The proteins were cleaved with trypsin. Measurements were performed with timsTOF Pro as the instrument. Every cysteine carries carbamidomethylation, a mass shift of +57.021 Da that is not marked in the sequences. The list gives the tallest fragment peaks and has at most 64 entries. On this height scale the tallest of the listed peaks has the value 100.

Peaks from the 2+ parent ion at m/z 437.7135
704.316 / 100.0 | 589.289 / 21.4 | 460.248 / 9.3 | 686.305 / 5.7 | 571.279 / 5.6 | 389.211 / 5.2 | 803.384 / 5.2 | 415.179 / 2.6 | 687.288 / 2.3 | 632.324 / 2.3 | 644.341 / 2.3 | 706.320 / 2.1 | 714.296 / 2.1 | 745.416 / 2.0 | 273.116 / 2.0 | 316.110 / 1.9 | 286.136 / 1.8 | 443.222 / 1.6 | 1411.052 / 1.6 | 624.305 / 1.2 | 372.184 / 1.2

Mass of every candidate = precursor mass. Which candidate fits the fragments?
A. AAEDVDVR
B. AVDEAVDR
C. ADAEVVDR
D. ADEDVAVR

Candidate B: AVDEAVDR. Matched b and y ions by option: 2 for A, 7 for B, 2 for C and 2 for D.

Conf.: near certain, 99%
Peak annotations:
273.12	y2-NH3
286.14	b3
316.11	internal-DEA
372.18	y3-NH3
389.21	y3
415.18	b4
443.22	y4-NH3
460.25	y4
571.28	y5-H2O
589.29	y5
686.31	y6-H2O
687.29	y6-NH3
704.32	y6
803.38	y7